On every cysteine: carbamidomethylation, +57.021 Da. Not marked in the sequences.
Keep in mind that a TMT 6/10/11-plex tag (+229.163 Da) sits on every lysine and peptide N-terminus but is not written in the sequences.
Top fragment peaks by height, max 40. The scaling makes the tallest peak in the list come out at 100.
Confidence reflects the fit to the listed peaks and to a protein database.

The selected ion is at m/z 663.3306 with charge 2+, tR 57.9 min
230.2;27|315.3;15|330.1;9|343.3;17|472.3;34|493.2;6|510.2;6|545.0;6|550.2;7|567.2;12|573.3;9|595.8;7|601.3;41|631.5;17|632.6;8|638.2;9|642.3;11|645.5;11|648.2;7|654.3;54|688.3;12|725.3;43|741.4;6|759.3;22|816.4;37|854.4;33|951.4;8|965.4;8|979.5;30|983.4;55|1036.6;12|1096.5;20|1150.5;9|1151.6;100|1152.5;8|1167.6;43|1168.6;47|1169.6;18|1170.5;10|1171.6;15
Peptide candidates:
#1 IEESAGYGDR	very strong
Modified residues: only the fixed ones | Intensity explained: 69% | Cleavages seen: 9 of 9 | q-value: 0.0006 | Taxon: Paratrimastix pyriformis | Residues the ladder does not order: none
Identified fragments: b9 (1151.6); y9 (983.4); p-H2O++ (654.3); y7 (725.3); b3 (601.3); b6 (816.4); b2 (472.3); y8 (854.4); b7 (979.5); b5 (759.3); b1 (343.3); a1 (315.3); b8 (1036.6); y5 (567.2); b4 (688.3); y6 (638.2); a3 (573.3); y3-NH3 (330.1); b9 isotope (1152.5); y9-H2O (965.4); y5-NH3 (550.2); y4-NH3 (493.2); b5-H2O (741.4); y4 (510.2)

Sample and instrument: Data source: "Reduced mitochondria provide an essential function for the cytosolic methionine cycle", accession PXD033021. This one is from Paratrimastix pyriformis. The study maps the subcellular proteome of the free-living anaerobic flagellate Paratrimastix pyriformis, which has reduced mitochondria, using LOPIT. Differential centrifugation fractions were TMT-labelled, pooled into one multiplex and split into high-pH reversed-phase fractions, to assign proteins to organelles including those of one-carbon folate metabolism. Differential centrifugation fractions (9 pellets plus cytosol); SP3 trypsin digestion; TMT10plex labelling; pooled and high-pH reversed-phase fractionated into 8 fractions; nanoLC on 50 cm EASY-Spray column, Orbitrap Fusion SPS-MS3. Proteolysis was carried out with trypsin. These are CID spectra acquired on Orbitrap Fusion. Expect fragment mass errors of up to 0.5 m/z.